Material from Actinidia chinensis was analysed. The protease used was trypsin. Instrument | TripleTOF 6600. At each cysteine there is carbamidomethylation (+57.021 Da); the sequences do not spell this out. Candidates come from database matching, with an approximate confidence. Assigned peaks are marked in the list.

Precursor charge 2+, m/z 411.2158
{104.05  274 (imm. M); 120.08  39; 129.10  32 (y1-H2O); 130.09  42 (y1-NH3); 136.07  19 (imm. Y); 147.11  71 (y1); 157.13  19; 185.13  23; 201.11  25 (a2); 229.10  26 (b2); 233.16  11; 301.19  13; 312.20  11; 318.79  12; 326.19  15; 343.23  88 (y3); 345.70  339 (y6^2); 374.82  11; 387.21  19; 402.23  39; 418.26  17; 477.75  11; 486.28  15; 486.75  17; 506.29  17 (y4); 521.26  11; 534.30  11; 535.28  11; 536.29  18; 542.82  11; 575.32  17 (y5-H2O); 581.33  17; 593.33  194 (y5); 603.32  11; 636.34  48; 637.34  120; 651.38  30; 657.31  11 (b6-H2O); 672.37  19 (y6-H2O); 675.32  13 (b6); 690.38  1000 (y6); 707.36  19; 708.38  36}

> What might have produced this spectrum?
MPSYPVK, confident

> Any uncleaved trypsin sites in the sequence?
No missed sites.

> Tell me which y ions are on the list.
y1, y3, y4, y5 and y6.

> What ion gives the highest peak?
m/z 690.38 is y6: the last 6 residues (PSYPVK), charge 1+.

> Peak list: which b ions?
b2 and b6.